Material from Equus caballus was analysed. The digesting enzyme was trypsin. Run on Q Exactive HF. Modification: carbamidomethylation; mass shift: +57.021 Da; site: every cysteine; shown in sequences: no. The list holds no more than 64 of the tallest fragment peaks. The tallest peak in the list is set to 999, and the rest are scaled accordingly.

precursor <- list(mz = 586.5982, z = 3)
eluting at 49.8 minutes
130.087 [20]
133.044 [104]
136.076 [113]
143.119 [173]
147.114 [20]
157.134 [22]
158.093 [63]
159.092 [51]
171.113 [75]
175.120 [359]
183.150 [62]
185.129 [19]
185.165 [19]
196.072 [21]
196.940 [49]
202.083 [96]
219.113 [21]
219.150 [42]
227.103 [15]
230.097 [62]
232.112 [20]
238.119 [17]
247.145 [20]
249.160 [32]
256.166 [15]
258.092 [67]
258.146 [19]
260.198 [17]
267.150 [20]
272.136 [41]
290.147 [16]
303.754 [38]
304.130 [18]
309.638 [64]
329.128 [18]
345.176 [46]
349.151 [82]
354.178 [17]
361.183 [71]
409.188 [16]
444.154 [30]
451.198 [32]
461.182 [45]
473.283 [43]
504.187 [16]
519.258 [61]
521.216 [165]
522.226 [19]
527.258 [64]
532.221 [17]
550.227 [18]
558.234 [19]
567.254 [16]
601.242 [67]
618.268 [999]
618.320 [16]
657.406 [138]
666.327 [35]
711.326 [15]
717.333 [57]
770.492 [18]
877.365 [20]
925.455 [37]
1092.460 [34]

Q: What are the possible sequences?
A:
* AVSNFFAGSCVPCADR (near certain)

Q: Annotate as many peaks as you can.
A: [(618.268, "y5"), (175.120, "y1"), (143.119, "a2"), (521.216, "y4"), (133.044, "immonium C(cam)"), (202.083, "internal SN"), (349.151, "internal SNF"), (171.113, "b2"), (361.183, "y3"), (258.092, "internal PC"), (601.242, "y5-NH3"), (309.638, "y5^2"), (158.093, "y1-NH3"), (230.097, "internal PC-CO"), (519.258, "b5"), (717.333, "y6"), (272.136, "y2-H2O"), (666.327, "b6"), (1092.460, "y10"), (444.154, "internal PCAD"), (219.113, "internal FA"), (877.365, "y7"), (258.146, "b3"), (329.128, "internal PCA"), (354.178, "b4-H2O"), (290.147, "y2"), (409.188, "internal NFF"), (504.187, "y4-NH3")]

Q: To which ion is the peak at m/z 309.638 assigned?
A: The peak at m/z 309.638 belongs to y5^2, i.e. the last 5 residues (PCADR), charge 2+.

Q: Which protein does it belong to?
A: Serotransferrin (TF, P27425), residues 165 to 180.